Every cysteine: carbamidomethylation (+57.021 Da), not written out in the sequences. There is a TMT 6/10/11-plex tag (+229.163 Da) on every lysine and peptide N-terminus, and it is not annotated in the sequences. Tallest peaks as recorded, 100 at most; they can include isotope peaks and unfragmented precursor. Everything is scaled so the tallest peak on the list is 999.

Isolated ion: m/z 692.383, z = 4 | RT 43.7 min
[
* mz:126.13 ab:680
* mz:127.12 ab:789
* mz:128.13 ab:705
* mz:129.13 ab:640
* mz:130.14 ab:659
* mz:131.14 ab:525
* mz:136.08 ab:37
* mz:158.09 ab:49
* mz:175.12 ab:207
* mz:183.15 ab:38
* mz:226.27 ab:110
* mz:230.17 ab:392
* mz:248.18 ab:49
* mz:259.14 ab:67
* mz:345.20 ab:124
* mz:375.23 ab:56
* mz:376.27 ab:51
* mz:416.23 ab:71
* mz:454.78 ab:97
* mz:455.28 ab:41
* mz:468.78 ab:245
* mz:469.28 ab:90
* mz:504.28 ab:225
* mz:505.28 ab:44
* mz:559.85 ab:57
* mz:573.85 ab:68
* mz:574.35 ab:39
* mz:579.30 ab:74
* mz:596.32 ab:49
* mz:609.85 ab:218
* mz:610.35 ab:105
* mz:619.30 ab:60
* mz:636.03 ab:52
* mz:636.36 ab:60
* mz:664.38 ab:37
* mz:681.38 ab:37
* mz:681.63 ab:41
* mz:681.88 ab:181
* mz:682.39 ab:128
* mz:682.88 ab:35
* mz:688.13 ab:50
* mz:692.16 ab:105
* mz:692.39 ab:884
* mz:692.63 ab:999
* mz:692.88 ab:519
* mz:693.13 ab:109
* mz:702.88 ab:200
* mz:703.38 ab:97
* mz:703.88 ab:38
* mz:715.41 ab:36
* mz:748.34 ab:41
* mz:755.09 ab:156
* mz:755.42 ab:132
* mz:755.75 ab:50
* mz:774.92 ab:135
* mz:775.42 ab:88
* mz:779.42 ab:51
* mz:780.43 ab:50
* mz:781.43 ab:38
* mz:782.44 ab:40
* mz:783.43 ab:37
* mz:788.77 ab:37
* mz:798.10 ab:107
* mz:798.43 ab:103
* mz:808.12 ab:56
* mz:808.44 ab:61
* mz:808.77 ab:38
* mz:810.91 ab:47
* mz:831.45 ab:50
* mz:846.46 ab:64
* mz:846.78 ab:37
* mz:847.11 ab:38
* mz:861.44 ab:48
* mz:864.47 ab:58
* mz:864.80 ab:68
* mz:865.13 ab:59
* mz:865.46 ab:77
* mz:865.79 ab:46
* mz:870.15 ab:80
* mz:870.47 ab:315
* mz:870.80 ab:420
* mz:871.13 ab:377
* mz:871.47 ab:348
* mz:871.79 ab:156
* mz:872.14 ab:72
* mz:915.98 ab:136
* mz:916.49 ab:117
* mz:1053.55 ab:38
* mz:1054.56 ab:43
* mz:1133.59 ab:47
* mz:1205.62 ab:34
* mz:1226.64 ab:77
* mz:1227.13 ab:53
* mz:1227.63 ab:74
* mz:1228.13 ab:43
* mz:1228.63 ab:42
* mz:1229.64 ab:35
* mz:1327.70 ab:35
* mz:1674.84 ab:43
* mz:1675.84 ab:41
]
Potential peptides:
- DAYKPITDADKIEDEVTR [99%]
Modifications: only the fixed ones; Molecular formula: C113[13C]12H203N26[15N]3O40; Monoisotopic mass: 2765.5056 Da; Protein: Dystonin (DST, Q03001); Stretches of unproven order: P5-I6, T7-D8, A9-D10, V16-T17
Interpreted peaks:
692.63	p++++ iso1
692.39	p++++
127.12	reporter
128.13	reporter
126.13	reporter
130.14	reporter
129.13	reporter
131.14	reporter
692.88	p++++ iso2
230.17	intact tag
468.78	b4++
504.28	y4
609.85	y8++
175.12	y1
702.88	y10++
681.88	b8++
755.09	b14+++
915.98	y14++
774.92	b10++
755.42	b14+++ iso1
345.20	b1
916.49	y14++ iso1
693.13	p++++ iso3
798.10	b15+++
610.35	y8++ iso1
798.43	b15+++ iso1
703.38	y10++ iso1
469.28	b4++ iso1
775.42	b10++ iso1
579.30	b3
416.23	b2
573.85	b6++
259.14	y2-NH3
619.30	y5
636.36	b11+++ iso1
808.12	y17+++
375.23	y3
636.03	b11+++
755.75	b14+++ iso2
688.13	p-NH3++++
158.09	y1-NH3
861.44	y7
810.91	y12++
505.28	y4 iso1
748.34	y6
574.35	b6++ iso1
703.88	y10++ iso2
136.08	Y immonium
715.41	int. DKIE

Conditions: Taxonomy: Homo sapiens. Experimental condition: strain: SaOS-2; material: osteosarcoma cells; tmt mix: MST4 overexpression and empty vector control, three replicates each. The protein sample was treated with trypsin for digestion. The mass spectrometer used was Orbitrap Fusion, with HCD as the fragmentation method.